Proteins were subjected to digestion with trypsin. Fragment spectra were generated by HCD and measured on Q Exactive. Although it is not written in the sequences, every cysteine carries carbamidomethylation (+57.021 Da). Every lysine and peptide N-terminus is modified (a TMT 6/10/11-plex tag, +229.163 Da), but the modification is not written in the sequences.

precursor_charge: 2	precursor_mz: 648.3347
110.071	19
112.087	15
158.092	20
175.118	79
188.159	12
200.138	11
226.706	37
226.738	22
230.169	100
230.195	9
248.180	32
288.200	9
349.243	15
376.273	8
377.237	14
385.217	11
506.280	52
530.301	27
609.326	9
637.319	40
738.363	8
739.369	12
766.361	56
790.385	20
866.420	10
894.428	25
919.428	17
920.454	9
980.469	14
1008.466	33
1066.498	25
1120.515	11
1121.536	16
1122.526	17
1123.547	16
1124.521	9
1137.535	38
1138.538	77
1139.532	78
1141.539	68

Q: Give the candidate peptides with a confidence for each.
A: FEMEQNLR
Confidence: confident, 99%
Other candidates: none

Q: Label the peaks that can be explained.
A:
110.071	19 ?
112.087	15 immonium R-NH3
158.092	20 y1-NH3
175.118	79 y1
188.159	12 ?
200.138	11 ?
226.706	37 ?
226.738	22 ?
230.169	100 whole tag
230.195	9 ?
248.180	32 ?
288.200	9 y2
349.243	15 a1
376.273	8 ?
377.237	14 b1
385.217	11 y3-NH3
506.280	52 b2
530.301	27 y4
609.326	9 a3
637.319	40 b3
738.363	8 a4
739.369	12 ?
766.361	56 b4
790.385	20 y6
866.420	10 a5
894.428	25 b5
919.428	17 y7
920.454	9 ?
980.469	14 a6
1008.466	33 b6
1066.498	25 ?
1120.515	11 ?
1121.536	16 b7
1122.526	17 b7 isotope
1123.547	16 b7 2nd isotope
1124.521	9 ?
1137.535	38 ?
1138.538	77 ?
1139.532	78 ?
1141.539	68 ?

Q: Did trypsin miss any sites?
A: Zero missed sites.

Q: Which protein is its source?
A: Keratin, type I cytoskeletal 9 (KRT9, P35527, Homo sapiens), residues 243 to 250.